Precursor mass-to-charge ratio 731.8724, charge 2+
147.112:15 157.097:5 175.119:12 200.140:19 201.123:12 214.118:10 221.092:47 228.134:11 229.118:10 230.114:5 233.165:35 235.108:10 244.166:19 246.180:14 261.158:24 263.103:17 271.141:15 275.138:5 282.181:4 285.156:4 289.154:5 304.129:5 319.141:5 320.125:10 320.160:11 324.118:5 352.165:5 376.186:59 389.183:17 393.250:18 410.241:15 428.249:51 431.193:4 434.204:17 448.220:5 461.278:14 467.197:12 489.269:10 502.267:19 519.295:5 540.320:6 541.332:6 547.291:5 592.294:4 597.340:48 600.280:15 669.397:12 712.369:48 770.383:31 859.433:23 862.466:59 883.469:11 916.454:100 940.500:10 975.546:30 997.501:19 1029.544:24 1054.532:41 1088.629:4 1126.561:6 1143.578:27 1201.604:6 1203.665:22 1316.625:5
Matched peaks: y1+ +K 147.112 | y2+ +V 246.180 | y3+ +F 393.250 | y4+ +F 540.320 | y5+ +G 597.340 | y6+ +N[Deamidated] 712.369 | y7+ +F 859.433 | y8+ +G 916.454 | y9+ +L 1029.544 | y10+ +N 1143.578 | b2+ +YG 221.092 | b3+ +V 320.160 | b4+ +N 434.204 | b5+ +L 547.291 | b12+ 1316.625 | y10-NH3+ 1126.561 | a5+ 519.295 | internal-GVN 271.141 | internal-NLG 285.156 | internal-GFN[Deamidated] 320.125 | internal-GFF 352.165
Peptide candidates: {"YGVNLGFN[Deamidated]GFFVK": "99%"}
Modified residues: deamidation on N8
Mass error: +0.7 ppm
Intensity explained: 39%
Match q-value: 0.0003
From protein: Dihydrolipoyllysine-residue succinyltransferase component of 2-oxoglutarate dehydrogenase complex (B9G79_05645, A0A1Z3N6M0)
Position in protein: 236-248
Precursor neutral mass: 1461.730 Da
Residues whose order the peaks leave open: Y1-G2

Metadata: Sample details: organism: Bdellovibrio bacteriovorus; material: cells; extract: whole cell extract; method: Q Exactive, HCD, 120 min gradient. Proteolytic enzyme: trypsin. MS2 fragmentation method: HCD.